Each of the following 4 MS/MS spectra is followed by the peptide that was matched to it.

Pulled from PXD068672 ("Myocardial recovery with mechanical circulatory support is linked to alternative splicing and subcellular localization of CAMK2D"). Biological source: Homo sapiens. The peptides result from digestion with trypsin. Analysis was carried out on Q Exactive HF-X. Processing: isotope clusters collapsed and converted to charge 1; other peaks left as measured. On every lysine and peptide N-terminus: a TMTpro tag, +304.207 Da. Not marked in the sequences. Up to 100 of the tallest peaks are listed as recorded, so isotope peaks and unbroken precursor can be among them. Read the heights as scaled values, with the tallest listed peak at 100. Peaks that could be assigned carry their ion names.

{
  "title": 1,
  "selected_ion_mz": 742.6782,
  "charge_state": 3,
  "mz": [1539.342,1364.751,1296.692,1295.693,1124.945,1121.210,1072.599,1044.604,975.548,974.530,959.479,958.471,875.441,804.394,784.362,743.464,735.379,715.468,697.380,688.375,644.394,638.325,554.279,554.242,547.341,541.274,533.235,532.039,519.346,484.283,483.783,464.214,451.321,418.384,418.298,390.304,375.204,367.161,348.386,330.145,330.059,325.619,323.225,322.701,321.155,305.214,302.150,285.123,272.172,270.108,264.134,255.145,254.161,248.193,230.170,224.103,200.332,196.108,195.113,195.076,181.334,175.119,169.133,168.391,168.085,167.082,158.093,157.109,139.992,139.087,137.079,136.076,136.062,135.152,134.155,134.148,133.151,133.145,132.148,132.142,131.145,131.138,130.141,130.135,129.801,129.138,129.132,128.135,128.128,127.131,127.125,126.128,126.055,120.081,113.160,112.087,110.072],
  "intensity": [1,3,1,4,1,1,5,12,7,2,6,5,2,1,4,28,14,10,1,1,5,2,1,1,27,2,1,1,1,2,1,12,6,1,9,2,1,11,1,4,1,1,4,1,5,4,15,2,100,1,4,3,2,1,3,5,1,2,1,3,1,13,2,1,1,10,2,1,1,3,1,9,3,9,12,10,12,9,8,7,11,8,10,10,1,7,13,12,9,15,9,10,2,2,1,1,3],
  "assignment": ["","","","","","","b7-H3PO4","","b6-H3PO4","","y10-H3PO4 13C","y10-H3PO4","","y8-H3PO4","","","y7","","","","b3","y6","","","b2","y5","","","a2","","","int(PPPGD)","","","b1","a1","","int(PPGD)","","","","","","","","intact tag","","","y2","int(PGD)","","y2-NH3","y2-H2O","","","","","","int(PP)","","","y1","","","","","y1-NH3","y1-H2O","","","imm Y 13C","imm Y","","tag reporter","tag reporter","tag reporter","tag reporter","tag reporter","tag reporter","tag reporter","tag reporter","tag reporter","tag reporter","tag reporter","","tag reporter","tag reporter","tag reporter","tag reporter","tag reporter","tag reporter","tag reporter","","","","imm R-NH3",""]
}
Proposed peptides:
1) LEPVYS(ph)PPGS(ph)PPPGDPR (almost certain, 99%)
Precursor mass error: -0.2 ppm; Protein's organism: Homo sapiens; Precursor neutral mass: 2225.013 Da

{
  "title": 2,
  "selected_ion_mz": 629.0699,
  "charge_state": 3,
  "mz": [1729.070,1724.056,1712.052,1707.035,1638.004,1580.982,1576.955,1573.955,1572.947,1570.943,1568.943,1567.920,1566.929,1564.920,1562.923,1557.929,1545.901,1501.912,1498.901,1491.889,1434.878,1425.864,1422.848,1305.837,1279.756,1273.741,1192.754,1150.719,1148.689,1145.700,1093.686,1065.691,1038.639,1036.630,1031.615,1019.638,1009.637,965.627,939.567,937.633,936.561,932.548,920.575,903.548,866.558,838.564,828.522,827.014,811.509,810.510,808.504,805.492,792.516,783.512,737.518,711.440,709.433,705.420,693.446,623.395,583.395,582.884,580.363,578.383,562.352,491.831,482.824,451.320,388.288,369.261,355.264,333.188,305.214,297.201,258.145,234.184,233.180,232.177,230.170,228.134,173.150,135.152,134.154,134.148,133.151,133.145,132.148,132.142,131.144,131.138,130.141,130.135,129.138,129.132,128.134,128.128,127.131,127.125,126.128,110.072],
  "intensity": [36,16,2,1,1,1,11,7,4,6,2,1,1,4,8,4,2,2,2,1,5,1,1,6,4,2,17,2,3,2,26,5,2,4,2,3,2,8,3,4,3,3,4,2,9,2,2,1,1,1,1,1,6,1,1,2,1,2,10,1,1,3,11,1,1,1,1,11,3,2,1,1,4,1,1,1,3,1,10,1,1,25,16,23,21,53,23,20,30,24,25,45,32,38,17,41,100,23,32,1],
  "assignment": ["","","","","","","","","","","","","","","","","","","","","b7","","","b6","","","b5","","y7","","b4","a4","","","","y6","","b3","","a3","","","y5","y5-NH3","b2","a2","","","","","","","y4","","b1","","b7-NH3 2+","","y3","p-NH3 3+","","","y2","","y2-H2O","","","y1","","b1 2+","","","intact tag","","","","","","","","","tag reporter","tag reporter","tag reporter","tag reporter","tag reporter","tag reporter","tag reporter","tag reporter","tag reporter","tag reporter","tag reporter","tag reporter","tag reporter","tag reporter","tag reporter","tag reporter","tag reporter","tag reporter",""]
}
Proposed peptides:
1) KEVQVIEK (almost certain, 99%)
Precursor mass error: +0.7 ppm; Protein's organism: Homo sapiens; Precursor neutral mass: 1884.188 Da

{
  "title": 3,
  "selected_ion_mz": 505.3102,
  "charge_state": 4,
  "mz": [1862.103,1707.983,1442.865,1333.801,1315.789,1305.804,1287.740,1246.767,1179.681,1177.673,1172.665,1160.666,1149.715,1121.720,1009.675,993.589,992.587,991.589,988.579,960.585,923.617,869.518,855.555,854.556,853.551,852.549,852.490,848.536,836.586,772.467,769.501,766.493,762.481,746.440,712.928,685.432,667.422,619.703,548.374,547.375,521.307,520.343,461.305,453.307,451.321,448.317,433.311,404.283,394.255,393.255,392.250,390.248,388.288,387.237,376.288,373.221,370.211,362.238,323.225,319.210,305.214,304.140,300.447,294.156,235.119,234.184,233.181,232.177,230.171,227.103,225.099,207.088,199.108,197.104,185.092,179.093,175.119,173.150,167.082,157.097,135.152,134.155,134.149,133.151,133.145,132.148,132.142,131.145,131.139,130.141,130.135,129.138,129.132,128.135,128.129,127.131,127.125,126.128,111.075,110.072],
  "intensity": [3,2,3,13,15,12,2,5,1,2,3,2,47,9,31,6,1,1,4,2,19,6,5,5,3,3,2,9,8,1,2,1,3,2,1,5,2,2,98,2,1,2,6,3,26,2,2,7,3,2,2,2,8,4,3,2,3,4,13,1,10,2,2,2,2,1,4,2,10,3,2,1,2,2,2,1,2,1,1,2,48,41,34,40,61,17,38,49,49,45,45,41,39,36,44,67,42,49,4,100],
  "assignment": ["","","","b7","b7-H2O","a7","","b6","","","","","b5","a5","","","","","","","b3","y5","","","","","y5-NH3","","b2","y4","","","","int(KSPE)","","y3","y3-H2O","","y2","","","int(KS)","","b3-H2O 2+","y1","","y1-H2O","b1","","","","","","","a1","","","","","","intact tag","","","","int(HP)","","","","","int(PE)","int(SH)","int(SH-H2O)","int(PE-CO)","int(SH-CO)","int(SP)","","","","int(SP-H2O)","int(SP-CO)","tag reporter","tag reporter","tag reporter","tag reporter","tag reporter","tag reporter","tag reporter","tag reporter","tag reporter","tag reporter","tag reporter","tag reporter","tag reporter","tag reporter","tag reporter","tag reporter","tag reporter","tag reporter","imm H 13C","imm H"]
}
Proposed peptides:
1) VKSPEPSHPK (almost certain, 99%)
Precursor mass error: -1.2 ppm; Protein's organism: Homo sapiens; Precursor neutral mass: 2017.212 Da

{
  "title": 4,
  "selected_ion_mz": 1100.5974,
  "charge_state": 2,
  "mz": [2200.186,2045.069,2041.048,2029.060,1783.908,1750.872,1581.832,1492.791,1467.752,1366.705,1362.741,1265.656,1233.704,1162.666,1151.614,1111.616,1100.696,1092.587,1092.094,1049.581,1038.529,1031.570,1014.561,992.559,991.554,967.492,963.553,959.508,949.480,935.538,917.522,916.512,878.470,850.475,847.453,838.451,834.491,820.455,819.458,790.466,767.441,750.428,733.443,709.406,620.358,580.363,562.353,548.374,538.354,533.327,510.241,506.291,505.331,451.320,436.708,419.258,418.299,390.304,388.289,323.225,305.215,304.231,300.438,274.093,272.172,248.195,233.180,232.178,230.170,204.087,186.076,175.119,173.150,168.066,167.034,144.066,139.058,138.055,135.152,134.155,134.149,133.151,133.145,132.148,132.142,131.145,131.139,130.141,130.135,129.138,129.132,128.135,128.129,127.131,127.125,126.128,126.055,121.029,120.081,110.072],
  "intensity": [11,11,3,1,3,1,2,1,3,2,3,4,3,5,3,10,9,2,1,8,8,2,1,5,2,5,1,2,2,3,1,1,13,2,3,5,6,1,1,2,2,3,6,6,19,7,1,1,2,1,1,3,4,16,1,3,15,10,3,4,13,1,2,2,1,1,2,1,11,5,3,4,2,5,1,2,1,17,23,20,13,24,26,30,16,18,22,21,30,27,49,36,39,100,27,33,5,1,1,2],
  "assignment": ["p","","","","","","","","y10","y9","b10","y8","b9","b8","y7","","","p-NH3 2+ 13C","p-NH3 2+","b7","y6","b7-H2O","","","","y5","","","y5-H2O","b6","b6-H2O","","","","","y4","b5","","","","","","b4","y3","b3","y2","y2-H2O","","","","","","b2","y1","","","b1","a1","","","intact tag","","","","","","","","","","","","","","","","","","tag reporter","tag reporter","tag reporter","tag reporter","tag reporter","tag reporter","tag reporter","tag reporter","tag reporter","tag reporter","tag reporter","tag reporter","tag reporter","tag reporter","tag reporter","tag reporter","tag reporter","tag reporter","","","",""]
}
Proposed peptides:
1) ISDLTTNLAEEEEK (almost certain, 99%)
Precursor mass error: +1.6 ppm; Protein's organism: Homo sapiens; Precursor neutral mass: 2199.180 Da